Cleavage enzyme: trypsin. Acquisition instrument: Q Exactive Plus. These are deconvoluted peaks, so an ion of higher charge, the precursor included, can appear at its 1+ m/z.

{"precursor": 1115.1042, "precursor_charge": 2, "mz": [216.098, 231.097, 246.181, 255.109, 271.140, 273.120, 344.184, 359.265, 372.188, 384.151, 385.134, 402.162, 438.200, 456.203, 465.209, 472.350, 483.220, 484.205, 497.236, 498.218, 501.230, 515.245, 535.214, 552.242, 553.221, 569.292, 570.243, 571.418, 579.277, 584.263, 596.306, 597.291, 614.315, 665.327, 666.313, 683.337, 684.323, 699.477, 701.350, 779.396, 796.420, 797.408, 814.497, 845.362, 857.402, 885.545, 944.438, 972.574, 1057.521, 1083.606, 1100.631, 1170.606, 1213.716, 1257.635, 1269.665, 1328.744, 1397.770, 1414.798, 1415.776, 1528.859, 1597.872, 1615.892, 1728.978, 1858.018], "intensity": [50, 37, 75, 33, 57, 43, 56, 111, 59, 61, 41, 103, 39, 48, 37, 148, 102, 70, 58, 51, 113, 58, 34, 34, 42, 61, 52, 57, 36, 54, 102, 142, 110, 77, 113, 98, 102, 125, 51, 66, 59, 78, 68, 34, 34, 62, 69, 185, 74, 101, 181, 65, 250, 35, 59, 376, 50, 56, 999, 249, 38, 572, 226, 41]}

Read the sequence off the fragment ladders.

Taking the precursor at m/z 1115.1042 with its charge of 2+, we get a neutral mass of 2228.194 Da.

The y series is read from the C-terminus and starts from water plus a proton (19.018):
y2 246.181: +227.163 = a gap that fits K + V (order open)
y3 359.265: +113.084 = L/I
y4 472.350: +113.085 = L/I
y5 571.418: +99.068 = V
y6 699.477: +128.059 = Q
y7 814.497: +115.020 = D
y8 885.545: +71.048 = A
y9 972.574: +87.029 = S
y10 1100.631: +128.057 = Q
y11 1213.716: +113.085 = L/I
y12 1328.744: +115.028 = a mass that would fit D
y13 1415.776: +87.032 = S
y14 1528.859: +113.083 = L/I
y15 1615.892: +87.033 = S
y16 1728.978: +113.086 = L/I
y17 1858.018: +129.040 = E
Delta mass, final y ion to intact peptide (MH+): 371.18 = a gap that this step does not resolve

Beginning at a proton (1.007), read the b ions from the N-terminus:
b(n) 271.140: +270.133 = a gap that fits N + R (order open)
b(n) 372.188: +101.048 = T
b(n) 501.230: +129.042 = E
b(n) 614.315: +113.085 = L/I
b(n) 701.350: +87.035 = S
b(n) 1257.635: +556.285 = a gap that this step does not resolve

Putting the steps together: [270.133 Da]TELSLS[115.028 Da]LQSADQVLL[227.163 Da]. This is not a full sequence. L stands for leucine or isoleucine, which have the same mass.

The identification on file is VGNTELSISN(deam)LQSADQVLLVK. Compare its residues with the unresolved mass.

Gap 270.133 -> VGN (270.133)
Gap 115.028 -> N(deam) (115.027)
Gap 227.163 -> VK (227.163)
Whole peptide: calculated 2228.190 Da, measured 2228.194.

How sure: 0.99
Peak annotations:
216.098 → internal-NT
231.097 → internal-TE
246.181 → y2
255.109 → internal-GNT-18
271.140 → b3
273.120 → internal-GNT
344.184 → internal-TEL
359.265 → y3
372.188 → b4
402.162 → internal-GNTE
472.350 → y4
483.220 → b5-18
484.205 → b5-17
501.230 → b5
571.418 → y5
596.306 → b6-18
597.291 → b6-17
614.315 → b6
683.337 → b7-18
684.323 → b7-17
699.477 → y6
701.350 → b7
796.420 → b8-18
797.408 → b8-17
814.497 → y7
885.545 → y8
972.574 → y9
1083.606 → y10-17
1100.631 → y10
1213.716 → y11
1257.635 → b12
1328.744 → y12
1397.770 → y13-18
1415.776 → y13
1528.859 → y14
1597.872 → y15-18
1615.892 → y15
1728.978 → y16
1858.018 → y17